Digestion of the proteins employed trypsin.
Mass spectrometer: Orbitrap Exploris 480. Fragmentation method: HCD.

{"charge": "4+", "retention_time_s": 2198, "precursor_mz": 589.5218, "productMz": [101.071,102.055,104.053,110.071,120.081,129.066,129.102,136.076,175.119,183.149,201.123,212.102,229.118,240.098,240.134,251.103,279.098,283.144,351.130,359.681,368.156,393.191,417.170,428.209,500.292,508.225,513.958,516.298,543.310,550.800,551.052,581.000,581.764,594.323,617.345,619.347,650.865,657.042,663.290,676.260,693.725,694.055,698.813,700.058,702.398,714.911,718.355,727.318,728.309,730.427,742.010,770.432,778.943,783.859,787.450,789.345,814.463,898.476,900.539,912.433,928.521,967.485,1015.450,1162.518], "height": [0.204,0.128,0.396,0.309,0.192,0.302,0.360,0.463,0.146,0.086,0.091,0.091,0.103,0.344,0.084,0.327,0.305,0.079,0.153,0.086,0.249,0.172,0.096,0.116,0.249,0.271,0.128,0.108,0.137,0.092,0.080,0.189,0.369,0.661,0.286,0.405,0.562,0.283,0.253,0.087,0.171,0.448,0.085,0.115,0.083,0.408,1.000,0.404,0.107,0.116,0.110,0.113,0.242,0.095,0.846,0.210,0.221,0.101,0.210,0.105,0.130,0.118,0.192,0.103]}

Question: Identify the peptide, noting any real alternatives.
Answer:
* MGDEKDLLGAYFCGHPLDSMR, high, 99%

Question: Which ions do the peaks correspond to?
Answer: 175.119 (y1), 393.191 (y3), 508.225 (y4), 718.355 (y6), 359.681 (y6^2+), 428.209 (y7^2+), 912.433 (y8), 1015.450 (y9), 1162.518 (y10), 581.764 (y10^2+), 663.290 (y11^2+), 698.813 (y12^2+), 727.318 (y13^2+), 783.859 (y14^2+), 742.010 (y20^3+), 676.260 (b6), 789.345 (b7), 102.055 (imm E), 104.053 (imm M), 110.071 (imm H), 120.081 (imm F), 136.076 (imm Y)
Probable co-eluting peptide: DYIGLTMLPR, 2+, precursor 589.82. Ions: 279.098 (b2), 516.298 (y4), 617.345 (y5), 730.427 (y6), 787.450 (y7), 900.539 (y8)